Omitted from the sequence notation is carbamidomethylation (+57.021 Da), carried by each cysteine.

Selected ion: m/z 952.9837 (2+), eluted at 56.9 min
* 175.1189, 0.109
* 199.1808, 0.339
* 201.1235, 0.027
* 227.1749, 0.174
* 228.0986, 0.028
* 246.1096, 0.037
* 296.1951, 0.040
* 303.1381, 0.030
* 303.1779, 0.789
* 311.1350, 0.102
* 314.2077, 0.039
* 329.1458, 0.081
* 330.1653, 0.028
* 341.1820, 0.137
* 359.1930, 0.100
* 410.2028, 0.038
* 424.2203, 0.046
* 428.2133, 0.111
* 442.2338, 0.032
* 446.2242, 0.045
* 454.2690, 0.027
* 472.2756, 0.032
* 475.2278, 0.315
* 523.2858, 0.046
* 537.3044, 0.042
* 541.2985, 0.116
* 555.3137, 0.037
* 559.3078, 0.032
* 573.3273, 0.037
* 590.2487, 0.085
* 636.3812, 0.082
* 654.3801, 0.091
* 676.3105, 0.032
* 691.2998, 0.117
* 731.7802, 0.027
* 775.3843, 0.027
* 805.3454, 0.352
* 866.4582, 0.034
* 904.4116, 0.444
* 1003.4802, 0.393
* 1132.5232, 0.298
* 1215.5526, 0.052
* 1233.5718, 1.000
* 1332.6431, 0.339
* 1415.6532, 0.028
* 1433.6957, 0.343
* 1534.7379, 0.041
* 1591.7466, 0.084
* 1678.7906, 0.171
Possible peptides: {"LLSGTTVTEVVNTDGDQR": "99%"}
Mods: none
Elemental formula: C78H133N23O32
Theoretical neutral mass: 1903.9487 Da
Backbone bonds with an ion: 15 of 17
Precursor neutral mass: 1903.953 Da
Order taken from the database: G15-D16
Peaks accounted for: 1233.5718 = y11, 303.1779 = y2, 904.4116 = y8, 1003.4802 = y9, 805.3454 = y7, 1433.6957 = y13, 1332.6431 = y12, 199.1808 = a2, 475.2278 = y4, 1132.5232 = y10, 227.1749 = b2, 1678.7906 = y16, 691.2998 = y6, 175.1189 = y1, 359.1930 = int. LSGT, 654.3801 = b7-H2O, 590.2487 = y5, 1591.7466 = y15, 1215.5526 = y11-H2O, 1534.7379 = y14, 296.1951 = b3-H2O, 314.2077 = b3, 555.3137 = b6-H2O, 246.1096 = int. SGT, 573.3273 = b6, 472.2756 = b5, 228.0986 = int. SGT-H2O, 330.1653 = int. VTE, 454.2690 = b5-H2O, 201.1235 = int. LS

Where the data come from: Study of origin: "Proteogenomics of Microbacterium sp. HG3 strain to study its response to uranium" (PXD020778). Biological source: Microbacterium sp. Proteins were separated by SDS-PAGE, gel bands were excised and digested with trypsin, and peptides were analysed by nanoLC-MS/MS with a 180-min gradient on a Q Exactive HF. Sample conditions: strain: HG3. The sample was digested using trypsin. Instrument | Q Exactive HF.